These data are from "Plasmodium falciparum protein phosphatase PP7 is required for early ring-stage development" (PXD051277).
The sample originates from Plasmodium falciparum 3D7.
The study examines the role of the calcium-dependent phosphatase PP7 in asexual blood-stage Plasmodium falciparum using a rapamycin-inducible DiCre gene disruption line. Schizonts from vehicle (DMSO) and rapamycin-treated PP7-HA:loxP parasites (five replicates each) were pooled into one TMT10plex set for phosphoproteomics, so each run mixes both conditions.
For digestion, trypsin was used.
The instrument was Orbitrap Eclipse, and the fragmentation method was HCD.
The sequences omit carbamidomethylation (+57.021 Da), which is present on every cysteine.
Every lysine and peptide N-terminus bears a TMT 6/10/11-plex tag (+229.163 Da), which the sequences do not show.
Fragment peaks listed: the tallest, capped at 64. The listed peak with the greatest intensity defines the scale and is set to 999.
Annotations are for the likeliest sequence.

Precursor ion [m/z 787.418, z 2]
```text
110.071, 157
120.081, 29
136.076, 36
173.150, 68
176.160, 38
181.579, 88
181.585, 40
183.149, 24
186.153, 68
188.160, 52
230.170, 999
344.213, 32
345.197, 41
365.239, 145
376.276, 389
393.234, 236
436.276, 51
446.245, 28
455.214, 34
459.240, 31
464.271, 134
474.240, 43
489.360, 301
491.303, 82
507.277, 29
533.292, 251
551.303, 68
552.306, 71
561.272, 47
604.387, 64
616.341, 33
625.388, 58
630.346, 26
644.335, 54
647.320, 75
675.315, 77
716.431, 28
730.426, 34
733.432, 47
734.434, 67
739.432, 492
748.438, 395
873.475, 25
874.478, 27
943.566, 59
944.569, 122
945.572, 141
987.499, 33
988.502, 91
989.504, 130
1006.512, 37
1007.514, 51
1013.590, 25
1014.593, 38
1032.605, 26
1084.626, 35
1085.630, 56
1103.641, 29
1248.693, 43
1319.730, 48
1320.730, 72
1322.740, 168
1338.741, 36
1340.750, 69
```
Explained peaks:
376.276: y1 +K
489.360: y2 +I
604.387: y3 +D
733.432: y4 +E
943.566: y6 +PI
393.234: b1 +Y
464.271: b2 +A
533.292: b3-H3PO4
630.346: b4-H3PO4
987.499: b7-H3PO4
365.239: a1
436.276: a2
455.214: int. PIED
136.076: Y immonium
230.170: tag ion
Hits:
#1 YAS[Phospho]PIEDIK (confidence 99%)
Formula: C63[13C]8H115N12[15N]2O23P
Calculated mass: 1572.8206 Da
Cleavages seen: 7 of 8
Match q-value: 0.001
Stretches of unproven order: P4-I5